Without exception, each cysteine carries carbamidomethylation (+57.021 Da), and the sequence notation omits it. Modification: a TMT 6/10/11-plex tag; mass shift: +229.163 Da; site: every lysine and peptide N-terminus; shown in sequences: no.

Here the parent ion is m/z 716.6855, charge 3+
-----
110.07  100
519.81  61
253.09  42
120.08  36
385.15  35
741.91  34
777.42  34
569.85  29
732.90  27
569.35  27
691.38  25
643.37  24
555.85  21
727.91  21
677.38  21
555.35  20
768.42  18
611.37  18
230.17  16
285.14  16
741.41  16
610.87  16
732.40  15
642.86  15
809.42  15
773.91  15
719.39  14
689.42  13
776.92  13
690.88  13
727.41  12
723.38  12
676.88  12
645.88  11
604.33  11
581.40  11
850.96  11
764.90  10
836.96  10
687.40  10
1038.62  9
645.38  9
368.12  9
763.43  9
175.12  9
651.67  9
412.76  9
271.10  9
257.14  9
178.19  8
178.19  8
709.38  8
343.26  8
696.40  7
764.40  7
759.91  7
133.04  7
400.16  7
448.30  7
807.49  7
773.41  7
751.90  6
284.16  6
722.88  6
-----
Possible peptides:
1. LVRPEVDVM[Oxidation]CTAFHDN: confident, 99%
Modified residues: oxidation on M9
Molecular formula: C89[13C]4H147N24[15N]O29S2
Calculated monoisotopic mass: 2147.0343 Da
Error: +0.2 ppm
Share of listed intensity explained: 39%
Backbone bonds with an ion: 8 of 15
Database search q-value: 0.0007
Protein: Albumin (ALB, P02768)
Residues: 139-154
Protein's organism: Homo sapiens
Cleavage: one end was not made by the enzyme
Peak annotations:
mz,ion
385.15,y3
343.26,b1
412.76,b5 2+
1038.62,b7
519.81,b7 2+
569.35,b8 2+
642.86,b9 2+
722.88,b10 2+
773.41,b11 2+
368.12,y3-NH3
581.40,b3-NH3
807.49,b5-NH3
764.40,b11-H2O 2+
400.16,int(FHD)
110.07,Imm-H
120.08,Imm-F
133.04,Imm-C(cam)
230.17,intact tag
569.85,b8 2+ 13C
764.90,b11-H2O 2+ 13C

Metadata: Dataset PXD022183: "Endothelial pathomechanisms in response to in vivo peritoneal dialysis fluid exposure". Organism(s): Homo sapiens. Proteins were subjected to digestion with trypsin. Run on Q Exactive, fragmented with HCD.